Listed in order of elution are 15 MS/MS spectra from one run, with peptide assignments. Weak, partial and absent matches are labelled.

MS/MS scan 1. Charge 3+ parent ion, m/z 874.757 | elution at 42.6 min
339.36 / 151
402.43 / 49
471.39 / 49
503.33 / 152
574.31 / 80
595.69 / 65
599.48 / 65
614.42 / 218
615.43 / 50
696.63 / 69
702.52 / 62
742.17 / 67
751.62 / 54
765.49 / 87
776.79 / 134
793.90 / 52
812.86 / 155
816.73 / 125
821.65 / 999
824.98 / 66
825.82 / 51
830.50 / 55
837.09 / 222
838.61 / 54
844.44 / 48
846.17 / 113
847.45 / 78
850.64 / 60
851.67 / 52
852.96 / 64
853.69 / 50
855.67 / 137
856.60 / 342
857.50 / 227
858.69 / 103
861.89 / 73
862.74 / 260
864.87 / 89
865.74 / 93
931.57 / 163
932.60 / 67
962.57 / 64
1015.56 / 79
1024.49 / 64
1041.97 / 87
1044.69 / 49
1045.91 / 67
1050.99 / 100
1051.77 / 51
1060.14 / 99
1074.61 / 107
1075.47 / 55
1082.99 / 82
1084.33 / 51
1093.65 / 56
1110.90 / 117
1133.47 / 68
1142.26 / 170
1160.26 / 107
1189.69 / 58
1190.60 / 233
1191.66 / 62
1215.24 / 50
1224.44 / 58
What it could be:
- EPLAESAAHSVNQDQLDNQATVQR with an M+1 precursor | 70%
- EPLAESAAHSVN[+0.9840]QDQLDNQATVQR | 20%
Ions assigned (top candidate): {"b16-18(2+)": 837.09, "y8": 931.57, "y4": 503.33, "y7": 816.73, "b21(2+)": 1110.90, "b16(2+)": 846.17, "b11-18": 1074.61, "b22(2+)": 1160.26, "b20-18(2+)": 1050.99, "b20(2+)": 1060.14, "y13(2+)": 765.49, "y19(2+)": 1041.97, "y5": 574.31, "y8+i": 932.60, "b19(2+)": 1024.49, "y17(2+)": 962.57, "y6": 702.52, "b23(2+)": 1224.44, "b11-18+i": 1075.47, "y9": 1044.69, "y3": 402.43}

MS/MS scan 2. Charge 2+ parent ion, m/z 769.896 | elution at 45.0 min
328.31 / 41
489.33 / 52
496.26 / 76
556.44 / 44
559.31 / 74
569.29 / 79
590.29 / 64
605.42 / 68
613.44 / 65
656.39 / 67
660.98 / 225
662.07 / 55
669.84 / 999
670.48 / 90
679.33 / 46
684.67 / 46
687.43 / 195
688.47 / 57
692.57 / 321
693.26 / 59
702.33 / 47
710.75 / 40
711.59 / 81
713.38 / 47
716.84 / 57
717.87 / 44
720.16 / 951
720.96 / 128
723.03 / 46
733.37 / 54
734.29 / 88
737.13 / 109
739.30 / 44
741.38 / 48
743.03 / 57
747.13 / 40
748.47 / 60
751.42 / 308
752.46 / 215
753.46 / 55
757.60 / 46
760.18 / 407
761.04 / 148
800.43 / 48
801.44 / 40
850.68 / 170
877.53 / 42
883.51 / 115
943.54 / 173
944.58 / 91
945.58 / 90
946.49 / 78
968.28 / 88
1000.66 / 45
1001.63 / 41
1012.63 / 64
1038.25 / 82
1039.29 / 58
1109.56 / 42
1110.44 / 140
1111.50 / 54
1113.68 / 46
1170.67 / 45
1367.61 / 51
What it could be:
- AHSQLSILPTPGC[+57.0215]R with an M+2 precursor | 80%
- AHSQ[+0.9840]LSILPTPGC[+57.0215]R with an M+1 precursor | 10%
Ions assigned (top candidate): {"precursor-18(2+)": 760.18, "y6": 687.43, "b8": 850.68, "y6-17": 670.48, "y5": 590.29, "y6+i": 688.47, "y4": 489.33, "y7": 800.43, "y10": 1113.68, "y9": 1000.66}

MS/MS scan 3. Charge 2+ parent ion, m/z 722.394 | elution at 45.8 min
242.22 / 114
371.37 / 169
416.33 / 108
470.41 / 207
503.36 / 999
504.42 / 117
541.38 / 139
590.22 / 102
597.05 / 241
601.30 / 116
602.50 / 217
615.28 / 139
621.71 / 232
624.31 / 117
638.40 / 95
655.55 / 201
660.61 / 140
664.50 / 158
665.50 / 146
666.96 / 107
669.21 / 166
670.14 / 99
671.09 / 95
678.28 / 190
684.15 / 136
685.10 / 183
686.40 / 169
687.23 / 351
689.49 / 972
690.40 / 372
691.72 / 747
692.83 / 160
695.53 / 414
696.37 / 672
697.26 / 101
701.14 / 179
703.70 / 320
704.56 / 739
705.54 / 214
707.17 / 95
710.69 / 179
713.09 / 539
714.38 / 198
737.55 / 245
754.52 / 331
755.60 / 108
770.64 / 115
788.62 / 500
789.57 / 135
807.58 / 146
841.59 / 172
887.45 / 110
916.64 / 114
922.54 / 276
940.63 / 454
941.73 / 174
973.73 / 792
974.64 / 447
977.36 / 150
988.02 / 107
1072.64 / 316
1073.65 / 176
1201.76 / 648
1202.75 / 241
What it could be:
- LQEVGQVSVSLQR with an M+1 precursor | 90%
Calculated mass: 1441.7889 Da
Intensity explained: 55%
Ions assigned: {"y4": 503.36, "y6": 689.49, "y9": 973.73, "y11": 1201.76, "precursor-18(2+)": 713.09, "y7": 788.62, "b9": 940.63, "y9+i": 974.64, "y6+i": 690.40, "b7": 754.52, "y10": 1072.64, "b9-18": 922.54, "b7-17": 737.55, "y11+i": 1202.75, "y5": 602.50, "b4": 470.41, "b6": 655.55, "y10+i": 1073.65, "b9+i": 941.73, "b8": 841.59, "b3": 371.37, "y7+i": 789.57, "y4+i": 504.42, "y8": 916.64, "b2": 242.22, "y3": 416.33, "b7+i": 755.60, "b6-17": 638.40}

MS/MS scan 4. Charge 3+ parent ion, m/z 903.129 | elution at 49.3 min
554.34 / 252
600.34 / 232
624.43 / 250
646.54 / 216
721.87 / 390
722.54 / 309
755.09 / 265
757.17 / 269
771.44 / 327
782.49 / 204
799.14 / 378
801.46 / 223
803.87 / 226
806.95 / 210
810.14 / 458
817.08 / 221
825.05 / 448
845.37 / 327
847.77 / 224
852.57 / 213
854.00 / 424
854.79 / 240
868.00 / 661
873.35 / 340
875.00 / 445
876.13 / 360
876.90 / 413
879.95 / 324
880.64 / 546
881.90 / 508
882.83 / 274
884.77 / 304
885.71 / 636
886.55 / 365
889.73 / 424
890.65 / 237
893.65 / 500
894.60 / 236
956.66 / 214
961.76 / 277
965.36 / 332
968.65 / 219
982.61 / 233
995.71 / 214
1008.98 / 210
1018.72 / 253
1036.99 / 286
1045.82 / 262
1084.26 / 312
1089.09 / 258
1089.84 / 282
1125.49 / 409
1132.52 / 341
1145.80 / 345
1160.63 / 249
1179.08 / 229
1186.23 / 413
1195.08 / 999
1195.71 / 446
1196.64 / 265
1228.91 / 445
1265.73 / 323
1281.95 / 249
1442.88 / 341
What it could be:
- KGDGLQIPAADGAAPANAAGSANASLVN[+0.9840]GK | 50%
- KGDGLQIPAADGAAPANAAGSAN[+0.9840]ASLVNGK | 20%
Ions assigned (top candidate): {"b27(2+)": 1195.08, "b9": 880.64, "b18(2+)": 810.14, "y16(2+)": 721.87, "b26(2+)": 1145.80, "y16": 1442.88, "b19(2+)": 845.37, "b14": 1265.73, "y10": 961.76, "b24(2+)": 1045.82, "b25(2+)": 1089.09, "y11": 1018.72, "y13": 1160.63, "a9": 852.57}

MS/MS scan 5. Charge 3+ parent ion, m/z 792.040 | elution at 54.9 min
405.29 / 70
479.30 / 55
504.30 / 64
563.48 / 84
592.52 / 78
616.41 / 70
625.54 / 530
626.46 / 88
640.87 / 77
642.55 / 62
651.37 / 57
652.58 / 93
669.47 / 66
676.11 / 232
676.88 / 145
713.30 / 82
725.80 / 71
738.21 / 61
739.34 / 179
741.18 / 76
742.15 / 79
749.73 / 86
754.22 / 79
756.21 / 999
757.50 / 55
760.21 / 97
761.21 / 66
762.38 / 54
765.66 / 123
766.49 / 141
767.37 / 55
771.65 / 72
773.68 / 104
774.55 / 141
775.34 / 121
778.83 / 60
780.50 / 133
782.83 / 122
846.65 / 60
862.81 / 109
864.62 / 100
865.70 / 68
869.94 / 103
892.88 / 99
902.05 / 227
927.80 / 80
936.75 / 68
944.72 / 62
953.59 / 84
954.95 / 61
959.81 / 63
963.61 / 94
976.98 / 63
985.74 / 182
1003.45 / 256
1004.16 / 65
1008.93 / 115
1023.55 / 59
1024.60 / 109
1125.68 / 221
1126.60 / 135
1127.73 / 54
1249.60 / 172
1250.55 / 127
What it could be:
- ALGAHLTSIC[+57.0215]TPEEQDFVN[+0.9840]DR | 95%
Calculated mass: 2373.0907 Da
Intensity explained: 49%
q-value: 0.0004
Ions assigned: {"y12(2+)": 756.21, "y10(2+)": 625.54, "y11(2+)": 676.11, "b11": 1125.68, "b18(2+)": 985.74, "y10": 1249.60, "y6": 766.49, "b11+i": 1126.60, "y10+i": 1250.55, "b10": 1024.60, "b16(2+)": 862.81, "b9": 864.62, "b6 or b11(2+)": 563.48, "b14(2+)": 741.18, "y3": 405.29, "y10-18(2+)": 616.41, "b9+i": 865.70, "y4": 504.30, "b9-18": 846.65, "y8": 1023.55, "y5": 651.37, "y6+i": 767.37}

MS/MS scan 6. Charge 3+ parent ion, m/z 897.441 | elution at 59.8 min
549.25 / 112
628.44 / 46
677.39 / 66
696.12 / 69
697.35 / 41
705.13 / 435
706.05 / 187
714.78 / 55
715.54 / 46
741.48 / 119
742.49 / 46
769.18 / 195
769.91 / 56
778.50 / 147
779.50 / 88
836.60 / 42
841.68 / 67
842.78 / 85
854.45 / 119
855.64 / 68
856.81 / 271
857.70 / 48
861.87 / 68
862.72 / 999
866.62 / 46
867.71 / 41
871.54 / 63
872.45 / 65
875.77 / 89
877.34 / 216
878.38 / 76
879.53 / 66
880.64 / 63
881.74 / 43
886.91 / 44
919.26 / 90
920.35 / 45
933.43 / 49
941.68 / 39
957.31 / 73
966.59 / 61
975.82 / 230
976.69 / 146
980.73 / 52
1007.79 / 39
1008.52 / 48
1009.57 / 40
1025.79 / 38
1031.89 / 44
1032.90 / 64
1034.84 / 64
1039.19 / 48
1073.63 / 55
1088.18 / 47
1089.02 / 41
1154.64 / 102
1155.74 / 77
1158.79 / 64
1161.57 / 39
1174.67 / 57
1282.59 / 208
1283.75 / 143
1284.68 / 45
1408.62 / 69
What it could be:
- IEQGSLILSNVQPSDTMVTQC[+71.0371]EAR | 70%
Ions assigned: {"y12(2+)": 705.13, "y17(2+)": 975.82, "y7": 877.34, "b12": 1282.59, "y13(2+)": 769.18, "y6": 778.50, "b12+i": 1283.75, "b8": 854.45, "b7": 741.48, "y4": 549.25, "b11": 1154.64, "y16(2+)": 919.26, "y15(2+)": 875.77, "y6+i": 779.50, "b11+i": 1155.74, "y7+i": 878.38, "y12": 1408.62, "b8+i": 855.64, "y5": 677.39, "y8": 1008.52, "b6": 628.44, "b7+i": 742.49, "b9": 941.68}

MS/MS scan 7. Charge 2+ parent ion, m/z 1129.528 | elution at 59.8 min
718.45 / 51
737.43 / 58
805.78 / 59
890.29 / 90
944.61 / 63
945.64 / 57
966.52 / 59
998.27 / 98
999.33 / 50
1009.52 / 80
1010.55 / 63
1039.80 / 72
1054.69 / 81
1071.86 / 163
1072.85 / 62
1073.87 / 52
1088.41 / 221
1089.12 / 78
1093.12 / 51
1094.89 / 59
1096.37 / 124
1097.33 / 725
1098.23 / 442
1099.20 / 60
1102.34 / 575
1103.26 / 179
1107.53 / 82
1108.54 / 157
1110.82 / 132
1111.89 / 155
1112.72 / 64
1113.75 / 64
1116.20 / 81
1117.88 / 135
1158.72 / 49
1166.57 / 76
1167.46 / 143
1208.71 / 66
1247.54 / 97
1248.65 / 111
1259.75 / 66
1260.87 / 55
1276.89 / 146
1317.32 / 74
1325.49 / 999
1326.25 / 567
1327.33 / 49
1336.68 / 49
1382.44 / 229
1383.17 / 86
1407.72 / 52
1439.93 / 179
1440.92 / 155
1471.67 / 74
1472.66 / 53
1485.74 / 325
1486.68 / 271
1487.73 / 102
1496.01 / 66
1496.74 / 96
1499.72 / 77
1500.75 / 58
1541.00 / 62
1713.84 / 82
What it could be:
- KNNADTLYEVVC[+57.0215]LESESER with an M+2 precursor | 60%
Ions assigned: {"y9": 1108.54, "b11": 1247.54, "y14": 1713.84, "y8": 1009.52, "y12": 1499.72, "y8+i": 1010.55, "y12+i": 1500.75, "b12": 1407.72, "y11": 1336.68}

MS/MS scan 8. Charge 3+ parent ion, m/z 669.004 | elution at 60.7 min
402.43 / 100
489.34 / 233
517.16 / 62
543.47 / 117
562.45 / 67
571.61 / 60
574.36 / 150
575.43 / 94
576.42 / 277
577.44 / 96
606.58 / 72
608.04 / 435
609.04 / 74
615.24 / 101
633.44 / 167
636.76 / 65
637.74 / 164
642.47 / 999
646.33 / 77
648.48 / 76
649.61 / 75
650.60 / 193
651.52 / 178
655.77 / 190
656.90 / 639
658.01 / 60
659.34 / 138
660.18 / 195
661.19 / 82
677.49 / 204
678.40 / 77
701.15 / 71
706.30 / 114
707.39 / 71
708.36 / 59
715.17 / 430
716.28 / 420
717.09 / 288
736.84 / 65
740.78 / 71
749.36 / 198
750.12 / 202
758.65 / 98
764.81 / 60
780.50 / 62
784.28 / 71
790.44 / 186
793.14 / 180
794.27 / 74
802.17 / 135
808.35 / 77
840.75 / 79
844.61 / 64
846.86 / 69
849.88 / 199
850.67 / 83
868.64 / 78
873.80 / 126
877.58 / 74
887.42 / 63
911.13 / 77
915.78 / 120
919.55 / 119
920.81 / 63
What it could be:
- C[+57.0215]LHNYNAVLEITSSINR with an M+1 precursor | 95%
Calculated mass: 2002.9895 Da
Intensity explained: 30%
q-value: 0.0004
Ions assigned: {"b10(2+)": 608.04, "b12(2+)": 715.17, "y5": 576.42, "y4": 489.34, "y6": 677.49, "y7": 790.44, "b14-18(2+)": 793.14, "y12(2+) or y6-18": 659.34, "b14(2+)": 802.17, "b16(2+)": 915.78, "y8": 919.55, "b9(2+)": 543.47, "y3": 402.43, "b13(2+)": 758.65, "y5+i": 577.44, "y6+i": 678.40}

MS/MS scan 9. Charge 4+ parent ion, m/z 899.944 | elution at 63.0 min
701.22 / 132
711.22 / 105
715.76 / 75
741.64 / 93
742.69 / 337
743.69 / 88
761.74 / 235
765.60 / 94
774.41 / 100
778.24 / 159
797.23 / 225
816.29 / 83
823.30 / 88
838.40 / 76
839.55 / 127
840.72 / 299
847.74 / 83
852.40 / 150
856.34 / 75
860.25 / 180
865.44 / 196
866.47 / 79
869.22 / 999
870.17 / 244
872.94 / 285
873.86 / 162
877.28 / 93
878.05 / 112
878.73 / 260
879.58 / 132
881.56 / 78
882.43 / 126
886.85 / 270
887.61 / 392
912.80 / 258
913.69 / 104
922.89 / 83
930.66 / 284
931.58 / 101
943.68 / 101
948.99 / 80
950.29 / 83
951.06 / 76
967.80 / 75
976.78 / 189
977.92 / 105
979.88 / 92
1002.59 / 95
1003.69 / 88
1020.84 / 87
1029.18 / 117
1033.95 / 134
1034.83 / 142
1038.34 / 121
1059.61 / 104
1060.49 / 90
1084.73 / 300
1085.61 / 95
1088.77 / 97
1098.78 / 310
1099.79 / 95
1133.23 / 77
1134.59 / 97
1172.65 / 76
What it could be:
- TTTWTRPIMQLAEDGASGSATNSN[+0.9840]NHLVEPQIR | 25%
- TTTWTRPIMQLAEDGASGSATN[+0.9840]SNNHLVEPQIR | 20%
- TTTWTRPIMQLAEDGASGSATNSNN[+0.9840]HLVEPQIR | 20%
- TTTWTRPIMQLAEDGASGSATNSNNHLVEPQ[+0.9840]IR | 15%
Ions assigned (top candidate): {"y16(2+)": 869.22, "y30(3+) or y21(2+)": 1098.78, "b17(2+)": 930.66, "y22(2+)": 1134.59, "b19(2+)": 1002.59, "b13(2+)": 765.60}

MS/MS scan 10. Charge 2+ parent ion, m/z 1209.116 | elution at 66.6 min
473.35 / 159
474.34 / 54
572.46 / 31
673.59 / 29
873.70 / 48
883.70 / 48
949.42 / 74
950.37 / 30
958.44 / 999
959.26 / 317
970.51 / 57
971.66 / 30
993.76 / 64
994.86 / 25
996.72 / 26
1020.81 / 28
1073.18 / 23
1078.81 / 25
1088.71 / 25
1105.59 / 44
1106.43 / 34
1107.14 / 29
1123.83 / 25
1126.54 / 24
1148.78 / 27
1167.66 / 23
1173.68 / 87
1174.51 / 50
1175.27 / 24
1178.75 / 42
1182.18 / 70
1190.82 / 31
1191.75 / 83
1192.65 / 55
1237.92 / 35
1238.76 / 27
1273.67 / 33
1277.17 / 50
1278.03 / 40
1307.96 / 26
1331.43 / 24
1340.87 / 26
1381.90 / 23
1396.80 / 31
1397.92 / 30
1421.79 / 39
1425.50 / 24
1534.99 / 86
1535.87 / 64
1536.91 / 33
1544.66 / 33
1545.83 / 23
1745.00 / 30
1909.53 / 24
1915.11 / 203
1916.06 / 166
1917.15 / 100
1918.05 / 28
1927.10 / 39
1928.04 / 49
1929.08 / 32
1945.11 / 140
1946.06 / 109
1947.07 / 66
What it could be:
- VC[+71.0371]SAAPPSVLNETGFSLTVPASAK | 70%
Ions assigned: {"y19(2+)": 958.44, "y19": 1915.11, "y19+i": 1916.06, "y5": 473.35, "b19": 1945.11, "b19+i": 1946.06, "y15": 1534.99, "y15+i": 1535.87, "y20(2+)": 993.76, "y5+i": 474.34, "y9": 873.70, "b9": 883.70, "y12": 1178.75, "y14": 1421.79, "b19-18": 1927.10, "b17": 1745.00, "y7": 673.59, "y10": 1020.81, "b10": 996.72, "b13": 1340.87, "y13": 1307.96}

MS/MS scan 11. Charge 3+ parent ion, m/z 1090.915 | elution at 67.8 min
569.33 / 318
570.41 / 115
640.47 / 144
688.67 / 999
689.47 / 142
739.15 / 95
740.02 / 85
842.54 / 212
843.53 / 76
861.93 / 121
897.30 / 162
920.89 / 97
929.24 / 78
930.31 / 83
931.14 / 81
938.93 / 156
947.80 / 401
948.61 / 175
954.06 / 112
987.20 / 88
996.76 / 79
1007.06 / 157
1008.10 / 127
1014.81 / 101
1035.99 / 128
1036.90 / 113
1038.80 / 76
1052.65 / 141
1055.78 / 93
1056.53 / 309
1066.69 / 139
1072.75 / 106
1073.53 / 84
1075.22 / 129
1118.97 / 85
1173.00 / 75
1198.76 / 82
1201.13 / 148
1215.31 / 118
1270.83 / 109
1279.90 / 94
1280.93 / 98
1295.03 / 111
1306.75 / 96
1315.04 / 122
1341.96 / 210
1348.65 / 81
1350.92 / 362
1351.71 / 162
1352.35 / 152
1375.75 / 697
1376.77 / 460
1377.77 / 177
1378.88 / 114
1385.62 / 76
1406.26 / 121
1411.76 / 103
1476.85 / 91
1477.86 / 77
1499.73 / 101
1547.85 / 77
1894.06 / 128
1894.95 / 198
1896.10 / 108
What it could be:
- KGPEIGFLPGSDPDPTLATPPAGQTLAAPSLPR with an M+2 precursor | 90%
Calculated mass: 3267.7139 Da
Intensity explained: 54%
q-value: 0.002
Ions assigned: {"y14(2+)": 688.67, "y14": 1375.75, "y14+i": 1376.77, "b19(2+)": 947.80, "b28(2+)": 1350.92, "y5": 569.33, "b8": 842.54, "b28-18(2+)": 1341.96, "b18(2+)": 897.30, "y6": 640.47, "b11-17": 1066.69, "b19": 1894.06, "b17(2+)": 861.93, "y5+i": 570.41, "y26(2+) or b26-18(2+)": 1270.83, "b31(2+)": 1499.73, "y15(2+)": 739.15, "b26(2+)": 1279.90, "y15": 1476.85, "b20-18(2+)": 987.20, "y19(2+)": 930.31, "b12": 1198.76, "b10": 996.76, "y15+i": 1477.86, "b8+i": 843.53, "b24(2+)": 1173.00}

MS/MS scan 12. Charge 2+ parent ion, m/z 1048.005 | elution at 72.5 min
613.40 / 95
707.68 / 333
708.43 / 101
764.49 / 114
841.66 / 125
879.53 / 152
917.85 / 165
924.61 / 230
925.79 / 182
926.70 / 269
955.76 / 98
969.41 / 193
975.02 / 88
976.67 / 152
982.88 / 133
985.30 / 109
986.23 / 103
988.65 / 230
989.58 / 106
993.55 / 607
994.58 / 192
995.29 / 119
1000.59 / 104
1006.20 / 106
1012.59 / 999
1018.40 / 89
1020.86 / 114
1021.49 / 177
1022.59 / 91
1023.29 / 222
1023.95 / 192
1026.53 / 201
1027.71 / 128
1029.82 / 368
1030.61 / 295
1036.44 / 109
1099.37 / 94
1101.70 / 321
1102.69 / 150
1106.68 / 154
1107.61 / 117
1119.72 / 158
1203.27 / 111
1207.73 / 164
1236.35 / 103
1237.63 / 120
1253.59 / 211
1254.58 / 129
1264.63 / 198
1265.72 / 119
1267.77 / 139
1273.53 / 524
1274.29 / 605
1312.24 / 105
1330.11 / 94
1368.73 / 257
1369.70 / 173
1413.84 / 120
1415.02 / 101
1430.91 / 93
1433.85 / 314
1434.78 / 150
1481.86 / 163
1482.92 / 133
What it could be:
- LEQEILDFIN[+0.9840]DNNNQFK | 60%
- LEQEILDFINDNNNQFK with an M+1 precursor | 15%
Ions assigned (top candidate): {"b9": 1101.70, "b8": 988.65, "y7": 879.53, "b9+i": 1102.69, "b7": 841.66, "y10-17": 1237.63, "y6": 764.49, "b8+i": 989.58, "b5": 613.40}

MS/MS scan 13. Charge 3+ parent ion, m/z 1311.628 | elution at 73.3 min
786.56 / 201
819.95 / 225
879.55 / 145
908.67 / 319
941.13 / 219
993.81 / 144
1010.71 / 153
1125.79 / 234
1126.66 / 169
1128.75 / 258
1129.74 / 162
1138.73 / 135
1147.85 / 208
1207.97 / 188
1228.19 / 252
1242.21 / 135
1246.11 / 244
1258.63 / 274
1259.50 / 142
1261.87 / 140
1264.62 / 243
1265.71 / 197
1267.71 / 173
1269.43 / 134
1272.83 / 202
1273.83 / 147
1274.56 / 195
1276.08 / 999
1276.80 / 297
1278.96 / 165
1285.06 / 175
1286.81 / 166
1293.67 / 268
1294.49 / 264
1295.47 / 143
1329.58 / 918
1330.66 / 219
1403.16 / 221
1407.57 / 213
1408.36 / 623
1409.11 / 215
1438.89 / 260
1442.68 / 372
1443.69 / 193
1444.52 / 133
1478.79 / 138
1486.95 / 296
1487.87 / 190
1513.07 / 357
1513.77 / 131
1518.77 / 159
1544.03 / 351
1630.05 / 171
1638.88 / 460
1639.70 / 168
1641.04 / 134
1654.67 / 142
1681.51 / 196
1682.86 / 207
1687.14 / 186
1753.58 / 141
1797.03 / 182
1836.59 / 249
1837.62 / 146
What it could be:
- AVLSGPAGGVVGYSTTTYQ[+0.9840]LEGGQPVIGFDMGGTSTDVSR | 50%
- AVLSGPAGGVVGYSTTTYQLEGGQ[+0.9840]PVIGFDMGGTSTDVSR | 35%
Ions assigned (top candidate): {"y13": 1329.58, "y16": 1638.88, "y14": 1442.68, "y29(2+)": 1513.07, "b11": 908.67, "y24(2+)": 1258.63, "b13": 1128.75, "b38(2+)": 1836.59, "b26(2+)": 1246.11, "y16(2+)": 819.95, "y27(2+)": 1403.16, "y19(2+)": 941.13, "y13+i": 1330.66, "y12": 1272.83, "y14+i": 1443.69, "y16+i": 1639.70, "b13+i": 1129.74, "b17 or b31-18(2+)": 1518.77, "y10": 1010.71, "y12+i": 1273.83, "y9": 879.55, "y35(2+)": 1753.58, "y32(2+)": 1641.04}

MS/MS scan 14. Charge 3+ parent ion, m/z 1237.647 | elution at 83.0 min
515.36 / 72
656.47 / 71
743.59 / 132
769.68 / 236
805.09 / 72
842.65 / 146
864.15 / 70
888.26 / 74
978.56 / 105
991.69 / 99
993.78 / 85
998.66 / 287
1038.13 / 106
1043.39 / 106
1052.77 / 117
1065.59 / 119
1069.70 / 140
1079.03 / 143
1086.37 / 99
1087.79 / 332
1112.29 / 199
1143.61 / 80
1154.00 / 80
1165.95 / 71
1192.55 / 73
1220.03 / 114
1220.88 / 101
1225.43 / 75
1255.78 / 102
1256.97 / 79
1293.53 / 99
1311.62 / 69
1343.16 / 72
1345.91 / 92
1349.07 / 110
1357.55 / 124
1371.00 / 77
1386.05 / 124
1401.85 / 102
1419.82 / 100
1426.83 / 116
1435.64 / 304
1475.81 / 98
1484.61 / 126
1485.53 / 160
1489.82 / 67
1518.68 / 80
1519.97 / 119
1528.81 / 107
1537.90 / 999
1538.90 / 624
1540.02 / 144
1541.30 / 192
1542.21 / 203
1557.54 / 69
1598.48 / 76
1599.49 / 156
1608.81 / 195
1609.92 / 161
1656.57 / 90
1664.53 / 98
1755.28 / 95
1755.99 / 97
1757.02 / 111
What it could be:
- VWVNGVKPGVVQYLGETQ[+0.9840]FAPGQWAGVVLDDPVGK | 35%
- VWVN[+0.9840]GVKPGVVQYLGETQFAPGQWAGVVLDDPVGK | 10%
Ions assigned (top candidate): {"y15": 1537.90, "y15+i": 1538.90, "b20(2+)": 1087.79, "b27(2+)": 1435.64, "y10": 998.66, "y15(2+)": 769.68, "y16": 1608.81, "b29(2+)": 1541.30, "y16+i": 1609.92, "y8": 842.65, "y11": 1069.70, "y7": 743.59, "b25(2+)": 1357.55, "b26(2+)": 1386.05, "y15-18 or y29-18(2+)": 1519.97, "b13": 1426.83, "y17+i": 1757.02, "y29(2+)": 1528.81, "b19-18(2+)": 1043.39, "b18(2+)": 978.56, "y12": 1255.78, "y17": 1755.99, "b31(2+)": 1656.57, "y19(2+)": 993.78, "y12+i": 1256.97, "y16(2+)": 805.09, "y5": 515.36}

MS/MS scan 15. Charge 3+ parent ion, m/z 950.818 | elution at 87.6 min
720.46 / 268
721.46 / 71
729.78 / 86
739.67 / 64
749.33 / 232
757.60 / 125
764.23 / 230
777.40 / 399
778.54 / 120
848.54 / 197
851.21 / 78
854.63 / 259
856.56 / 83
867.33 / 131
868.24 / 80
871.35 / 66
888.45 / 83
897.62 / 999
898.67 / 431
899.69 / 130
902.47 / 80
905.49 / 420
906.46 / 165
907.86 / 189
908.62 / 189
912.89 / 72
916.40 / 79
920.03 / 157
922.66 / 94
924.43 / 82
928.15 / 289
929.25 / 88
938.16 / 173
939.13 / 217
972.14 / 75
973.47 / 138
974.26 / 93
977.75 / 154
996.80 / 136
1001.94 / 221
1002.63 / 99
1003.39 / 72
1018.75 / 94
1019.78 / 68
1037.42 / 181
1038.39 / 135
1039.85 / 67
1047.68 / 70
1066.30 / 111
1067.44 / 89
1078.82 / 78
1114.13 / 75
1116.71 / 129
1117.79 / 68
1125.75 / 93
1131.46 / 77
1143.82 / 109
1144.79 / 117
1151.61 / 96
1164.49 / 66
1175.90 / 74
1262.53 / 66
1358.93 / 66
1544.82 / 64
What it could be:
- MVVTAVGVNSQ[+0.9840]TGIIFTLLGAGGEEEEK | 50%
- MVVTAVGVN[+0.9840]SQTGIIFTLLGAGGEEEEK | 25%
Ions assigned (top candidate): {"y9": 905.49, "y7": 777.40, "y6": 720.46, "b9-17": 854.63, "y8": 848.54, "y9+i": 906.46, "b8": 757.60, "y7+i": 778.54, "b22(2+)": 1066.30, "y10": 1018.75, "y22(2+)": 1125.75, "y9-17": 888.45, "y11": 1131.46, "y6+i": 721.46, "y20(2+)": 1047.68, "y10+i": 1019.78, "b14": 1358.93}

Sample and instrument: Sample origin: Mus musculus. Sample details: run type: fraction series; material: brain; extract: whole proteome, in-gel tryptic digest; fraction: 4. Enzyme: trypsin. For these measurements the instrument was LTQ Orbitrap and fragmentation was done by CID. Expect fragment mass errors of up to 0.5 m/z.